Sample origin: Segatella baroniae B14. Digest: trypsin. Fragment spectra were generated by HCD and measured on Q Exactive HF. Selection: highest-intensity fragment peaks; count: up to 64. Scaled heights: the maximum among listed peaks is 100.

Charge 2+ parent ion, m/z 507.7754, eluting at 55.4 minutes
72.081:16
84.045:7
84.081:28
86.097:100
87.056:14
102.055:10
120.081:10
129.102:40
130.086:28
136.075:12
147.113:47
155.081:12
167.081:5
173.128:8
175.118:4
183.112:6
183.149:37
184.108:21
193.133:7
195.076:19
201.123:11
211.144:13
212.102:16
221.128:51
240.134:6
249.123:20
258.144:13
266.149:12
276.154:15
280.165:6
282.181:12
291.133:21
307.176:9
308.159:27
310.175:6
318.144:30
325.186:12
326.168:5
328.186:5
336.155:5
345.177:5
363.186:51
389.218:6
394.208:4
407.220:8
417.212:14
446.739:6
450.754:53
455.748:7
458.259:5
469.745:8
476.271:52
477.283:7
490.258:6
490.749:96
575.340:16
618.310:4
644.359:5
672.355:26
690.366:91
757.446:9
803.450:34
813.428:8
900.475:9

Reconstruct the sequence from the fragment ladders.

Since the precursor at m/z 507.7754 has charge 2+, its neutral mass is 1013.536 Da.

y ions read from the C-terminal end; the starting point is water plus a proton (19.018):
y1 147.113: +128.095 = K
y2 276.154: +129.041 = E
y3 363.186: +87.032 = S
y4 476.271: +113.085 = L/I
y5 575.340: +99.069 = V
y6 690.366: +115.026 = a gap consistent with D
y7 803.450: +113.084 = L/I
The whole peptide (MH+) lies 211.09 above the last y ion, matching possibly N + P (order not shown)

b series, read from the N-terminus, starting from a proton (1.007):
b2 212.102: +211.095 = possibly N + P (order not shown)
b3 325.186: +113.084 = L/I

Result: [211.095 Da]L[115.026 Da]VLSEK, incomplete where a mass is shown. L = Leu or Ile.

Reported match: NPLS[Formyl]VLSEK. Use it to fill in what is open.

NP weighs 211.096, for the gap of 211.095.
S[Formyl] weighs 115.027, for the gap of 115.026.
Its calculated mass is 1013.539 Da, and the precursor gives 1013.536.

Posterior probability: 0.90
Annotation:
72.08,imm(V)
84.05,imm(E-H2O)
84.08,imm(K-NH3)
86.10,imm(L/I)
87.06,a1
102.06,imm(E)
129.10,y1-H2O
130.09,y1-NH3
147.11,y1
173.13,LS-CO internal
183.11,LS-H2O internal
183.15,PL-CO internal
184.11,a2
195.08,b2-NH3
201.12,LS internal
211.14,PL internal
212.10,b2
258.14,y2-H2O
276.15,y2
307.18,b3-H2O
308.16,b3-NH3
310.18,LS[Formyl]V-H2O internal
325.19,b3
326.17,PLS[Formyl] internal
328.19,LS[Formyl]V internal
345.18,y3-H2O
363.19,y3
450.75,y8^2+
458.26,y4-H2O
476.27,y4
575.34,y5
672.36,y6-H2O
690.37,y6
803.45,y7